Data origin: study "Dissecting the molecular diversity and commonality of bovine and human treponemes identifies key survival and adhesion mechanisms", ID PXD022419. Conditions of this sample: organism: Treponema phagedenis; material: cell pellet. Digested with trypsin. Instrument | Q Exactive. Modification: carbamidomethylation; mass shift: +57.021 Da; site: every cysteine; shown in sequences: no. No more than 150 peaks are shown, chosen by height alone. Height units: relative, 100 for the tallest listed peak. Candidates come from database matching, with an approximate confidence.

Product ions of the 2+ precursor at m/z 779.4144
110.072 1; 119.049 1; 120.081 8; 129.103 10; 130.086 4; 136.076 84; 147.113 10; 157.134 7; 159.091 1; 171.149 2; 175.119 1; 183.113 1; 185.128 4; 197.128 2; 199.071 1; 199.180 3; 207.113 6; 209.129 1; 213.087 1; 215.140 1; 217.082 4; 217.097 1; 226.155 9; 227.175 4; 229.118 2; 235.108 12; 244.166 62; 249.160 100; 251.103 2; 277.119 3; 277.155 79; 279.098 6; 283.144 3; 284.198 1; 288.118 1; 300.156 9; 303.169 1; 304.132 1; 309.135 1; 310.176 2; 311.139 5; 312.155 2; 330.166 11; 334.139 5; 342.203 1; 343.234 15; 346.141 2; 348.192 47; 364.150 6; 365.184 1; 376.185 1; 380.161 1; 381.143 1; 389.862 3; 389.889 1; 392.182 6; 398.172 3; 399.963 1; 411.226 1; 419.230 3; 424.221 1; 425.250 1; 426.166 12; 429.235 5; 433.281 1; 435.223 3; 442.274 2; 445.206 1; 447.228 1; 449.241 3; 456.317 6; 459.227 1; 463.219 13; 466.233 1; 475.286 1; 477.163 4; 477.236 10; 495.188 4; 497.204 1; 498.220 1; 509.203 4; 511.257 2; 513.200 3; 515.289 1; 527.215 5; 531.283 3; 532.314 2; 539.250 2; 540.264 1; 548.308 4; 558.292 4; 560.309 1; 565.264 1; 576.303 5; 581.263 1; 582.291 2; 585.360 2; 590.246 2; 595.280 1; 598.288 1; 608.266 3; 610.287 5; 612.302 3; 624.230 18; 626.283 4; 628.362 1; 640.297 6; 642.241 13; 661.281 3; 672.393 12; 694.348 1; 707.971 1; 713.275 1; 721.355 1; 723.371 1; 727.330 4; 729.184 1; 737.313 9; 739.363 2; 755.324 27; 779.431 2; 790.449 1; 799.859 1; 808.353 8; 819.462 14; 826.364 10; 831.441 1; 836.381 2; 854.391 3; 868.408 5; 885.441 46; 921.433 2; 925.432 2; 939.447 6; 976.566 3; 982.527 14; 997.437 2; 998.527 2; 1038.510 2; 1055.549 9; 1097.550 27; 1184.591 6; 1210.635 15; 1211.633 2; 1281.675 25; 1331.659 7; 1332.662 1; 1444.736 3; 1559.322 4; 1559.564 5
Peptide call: LYALDYFSEIVPK (very strong)
Chemical formula: C76H112N14O21
Calculated mass: 1556.8126 Da
Error: +1.0 ppm
Bond coverage: 12 of 12
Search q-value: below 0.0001
Fragment assignments: 120.08 imm. F, 129.10 y1-H2O, 130.09 y1-NH3, 136.08 imm. Y, 147.11 y1, 157.13 int(AL-CO), 185.13 int(AL), 197.13 int(VP), 199.07 int(SE-H2O), 207.11 int(YA-CO), 217.08 int(SE), 226.16 y2-H2O, 229.12 int(LD), 235.11 int(YA), 244.17 y2, 249.16 a2, 251.10 int(DY-CO), 277.16 b2, 279.10 int(DY), 283.14 int(YF-CO), 300.16 int(ALD), 311.14 int(YF), 312.16 int(SEI-H2O), 330.17 int(SEI), 342.20 int(EIV), 343.23 y3, 346.14 int(FSE-H2O), 348.19 b3, 364.15 int(FSE), 380.16 int(YFS-H2O), 392.18 int(LDY), 398.17 int(YFS), 426.17 int(DYF), 429.24 int(SEIV), 456.32 y4, 463.22 int(YALD), 477.24 int(FSEI), 513.20 int(DYFS), 527.22 int(YFSE), 539.25 int(LDYF), 548.31 a5, 558.29 b5-H2O, 576.30 b5, 585.36 y5, 672.39 y6, 721.36 b6-H2O, 739.36 b6, 819.46 y7, 982.53 y8, 1097.55 y9, 1210.64 y10, 1211.63 y10 iso1, 1281.68 y11, 1444.74 y12
Apparently also in the isolation window: ILFEGIPCWPGLR (2+, m/z 779.42): 175.12 y1, 227.18 b2, 442.27 y4, 560.31 b5, 885.44 y7, 998.53 y8, 1055.55 y9, 1184.59 y10, 1331.66 y11